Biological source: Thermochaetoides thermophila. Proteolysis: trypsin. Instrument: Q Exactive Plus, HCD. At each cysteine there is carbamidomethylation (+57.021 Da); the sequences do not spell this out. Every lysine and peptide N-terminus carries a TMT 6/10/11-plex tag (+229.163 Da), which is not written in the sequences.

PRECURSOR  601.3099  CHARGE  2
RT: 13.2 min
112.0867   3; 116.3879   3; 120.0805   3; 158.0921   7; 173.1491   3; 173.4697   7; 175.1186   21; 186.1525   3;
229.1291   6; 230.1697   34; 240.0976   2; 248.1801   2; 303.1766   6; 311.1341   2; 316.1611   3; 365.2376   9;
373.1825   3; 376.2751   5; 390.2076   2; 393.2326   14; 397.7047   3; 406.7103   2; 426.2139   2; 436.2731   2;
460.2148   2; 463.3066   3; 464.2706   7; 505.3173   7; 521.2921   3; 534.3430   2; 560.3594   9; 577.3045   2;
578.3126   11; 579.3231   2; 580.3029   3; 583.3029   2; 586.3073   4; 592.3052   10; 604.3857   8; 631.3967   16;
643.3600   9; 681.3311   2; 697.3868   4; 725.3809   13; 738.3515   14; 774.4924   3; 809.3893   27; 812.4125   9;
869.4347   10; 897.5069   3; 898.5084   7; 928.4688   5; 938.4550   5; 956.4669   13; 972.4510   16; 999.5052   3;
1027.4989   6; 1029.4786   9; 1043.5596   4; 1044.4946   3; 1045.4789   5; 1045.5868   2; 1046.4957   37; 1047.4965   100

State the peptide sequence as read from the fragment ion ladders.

For precursor m/z 601.3099 and charge 2+: neutral mass 1200.605 Da.

Here is the y series, read from the C-terminus and starting from water plus a proton (19.018):
y1 175.1186: +156.1008 = R
y? 390.2076: +215.0890 = possibly N + T, or Q + S
y? 681.3311: +291.1235 = possibly Q + Y
y? 738.3515: +57.0204 = G
y? 809.3893: +71.0378 = A
Final y -> MH+: 392.22 = Y with the terminal +229.16

b series | from N-terminus | start H+ (1.007):
b1 393.2326: +392.2253 = Y with the terminal +229.16
b2 464.2706: +71.0380 = A
b3 521.2921: +57.0215 = G
b4 578.3126: +57.0205 = G
b5 725.3809: +147.0683 = F
b6 812.4125: +87.0316 = S
b7 869.4347: +57.0222 = G
b8 956.4669: +87.0322 = S
b9 1027.4989: +71.0320 = A
From the final b ion to the full peptide (MH+, water subtracted): 156.10 = R

Match: YAGGFSGSAR, calculated mass 1200.609 Da.

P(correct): 0.99
Peak assignments: y1 (175.12), y4 (390.21), y7 (681.33), y8 (738.35), y9 (809.39), b1 (393.23), b2 (464.27), b3 (521.29), b4 (578.31), b5 (725.38), b6 (812.41), b7 (869.43), b8 (956.47), b9 (1027.50), y1-NH3 (158.09), y2-NH3 (229.13), y3-NH3 (316.16), y4-NH3 (373.18), y5-NH3 (460.21), b8-H2O (938.46), a1 (365.24), a2 (436.27), a5 (697.39), a8 (928.47), a9 (999.51), precursor-H2O²⁺ (592.31), imm. R-NH3 (112.09), imm. F (120.08), intact tag (230.17)